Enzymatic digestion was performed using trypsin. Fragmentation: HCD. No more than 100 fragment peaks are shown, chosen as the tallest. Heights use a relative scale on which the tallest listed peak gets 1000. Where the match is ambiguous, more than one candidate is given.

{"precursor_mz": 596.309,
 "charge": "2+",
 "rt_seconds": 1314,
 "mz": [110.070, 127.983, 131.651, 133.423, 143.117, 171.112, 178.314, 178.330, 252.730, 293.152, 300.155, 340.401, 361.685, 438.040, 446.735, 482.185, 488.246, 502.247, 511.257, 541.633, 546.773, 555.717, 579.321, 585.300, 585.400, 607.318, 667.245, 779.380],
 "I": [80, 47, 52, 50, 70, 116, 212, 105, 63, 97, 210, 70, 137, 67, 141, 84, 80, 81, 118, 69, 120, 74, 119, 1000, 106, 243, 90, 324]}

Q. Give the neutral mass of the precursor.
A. 1190.603 Da. Working: subtract the proton mass 1.00728 from the m/z, then multiply by 2.

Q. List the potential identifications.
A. {"VAEIGHPPSER": "near certain"}

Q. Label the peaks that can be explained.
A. 488.246: y4, 585.300: y5, 293.152: y5²⁺, 361.685: y6²⁺, 779.380: y7, 446.735: y8²⁺, 511.257: y9²⁺, 546.773: y10²⁺, 171.112: b2, 300.155: b3, 607.318: b6, 502.247: y9-H2O²⁺, 143.117: a2, 579.321: a6, 110.070: immonium H

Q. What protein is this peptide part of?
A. DNA polymerase epsilon subunit B (AAT19DRAFT_9567, A0A2T0A2I7, Rhodotorula toruloides), residues 277 to 287 (shared; other genes: 3).

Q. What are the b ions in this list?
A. b2, b3 and b6.

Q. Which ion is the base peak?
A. What appears at m/z 585.300 is y5, namely the last 5 residues (PPSER), charge 1+.